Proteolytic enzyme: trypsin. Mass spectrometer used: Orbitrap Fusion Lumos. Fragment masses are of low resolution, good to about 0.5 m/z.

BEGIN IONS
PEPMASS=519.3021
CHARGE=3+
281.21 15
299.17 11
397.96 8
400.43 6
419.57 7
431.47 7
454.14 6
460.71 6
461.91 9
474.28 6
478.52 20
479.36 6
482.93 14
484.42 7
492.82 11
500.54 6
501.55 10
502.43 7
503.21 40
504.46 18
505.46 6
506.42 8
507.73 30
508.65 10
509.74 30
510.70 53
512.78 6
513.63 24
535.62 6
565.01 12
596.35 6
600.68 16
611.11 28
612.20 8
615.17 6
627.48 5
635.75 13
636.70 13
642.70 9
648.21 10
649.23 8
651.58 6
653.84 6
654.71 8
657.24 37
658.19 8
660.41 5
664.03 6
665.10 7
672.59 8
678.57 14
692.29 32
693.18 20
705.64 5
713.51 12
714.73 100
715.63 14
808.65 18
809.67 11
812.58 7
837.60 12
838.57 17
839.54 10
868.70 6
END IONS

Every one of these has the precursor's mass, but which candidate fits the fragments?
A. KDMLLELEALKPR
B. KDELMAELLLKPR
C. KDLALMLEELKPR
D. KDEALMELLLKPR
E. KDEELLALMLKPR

Option: C; peptide: KDLALMLEELKPR. Matches among the b and y ions: 7 for A, 7 for B, 9 for C, 7 for D and 7 for E.

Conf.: 0.99
Labelled peaks: {"y(9)²⁺": 565.01, "y(10)²⁺": 600.68, "y(11)²⁺": 657.24, "y(12)²⁺": 714.73}